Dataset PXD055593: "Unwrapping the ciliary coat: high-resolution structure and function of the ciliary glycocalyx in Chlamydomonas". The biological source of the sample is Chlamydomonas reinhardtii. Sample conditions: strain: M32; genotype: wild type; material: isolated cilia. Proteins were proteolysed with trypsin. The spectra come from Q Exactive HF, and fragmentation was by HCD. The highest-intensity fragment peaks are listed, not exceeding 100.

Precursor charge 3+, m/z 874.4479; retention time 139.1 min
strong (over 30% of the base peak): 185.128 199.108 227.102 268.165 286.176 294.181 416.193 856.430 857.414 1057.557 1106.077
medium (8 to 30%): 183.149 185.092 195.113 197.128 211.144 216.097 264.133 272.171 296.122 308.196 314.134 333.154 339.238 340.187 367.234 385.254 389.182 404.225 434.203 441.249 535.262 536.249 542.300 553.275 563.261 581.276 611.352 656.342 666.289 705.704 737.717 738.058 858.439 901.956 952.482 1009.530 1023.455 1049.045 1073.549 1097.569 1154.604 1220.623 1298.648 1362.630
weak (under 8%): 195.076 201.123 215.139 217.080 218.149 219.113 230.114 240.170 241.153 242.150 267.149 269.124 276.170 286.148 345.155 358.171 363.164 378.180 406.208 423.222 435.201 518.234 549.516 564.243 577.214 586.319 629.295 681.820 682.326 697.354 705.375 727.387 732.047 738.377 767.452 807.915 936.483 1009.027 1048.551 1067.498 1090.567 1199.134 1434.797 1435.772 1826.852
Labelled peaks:
199.108 a2
227.102 b2
272.171 y2
296.122 b3-18
308.196 PPL internal
314.134 b3
340.187 PEL internal
385.254 y3
611.352 y5
767.452 y6
807.915 y13^2
858.439 y14^2
901.956 y15^2
936.483 y8-17
952.482 y16^2
1009.027 y17^2
1048.551 y18-18^2
1049.045 y18-17^2
1057.557 y18^2
1073.549 y9-17
1090.567 y9
1097.569 y19-17^2
1106.077 y19^2
1154.604 y20^2
1220.623 y10-17
Peptide: PESPPPLTSTYTIFHGERPELPR (99%)
PTMs: none; Formula: C119H181N31O36; Matched intensity: 30%; Cleavages seen: 14 of 22; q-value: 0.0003; From protein: Uncharacterized protein (CHLRE_11g467582v5, A0A2K3D7C7); Species: Chlamydomonas reinhardtii; Neutral mass: 2620.322 Da; Specificity: one end was not made by the enzyme; Residues whose order the peaks leave open: P1-E2, Y11-F14, H15-E17, P19-E20, P22-R23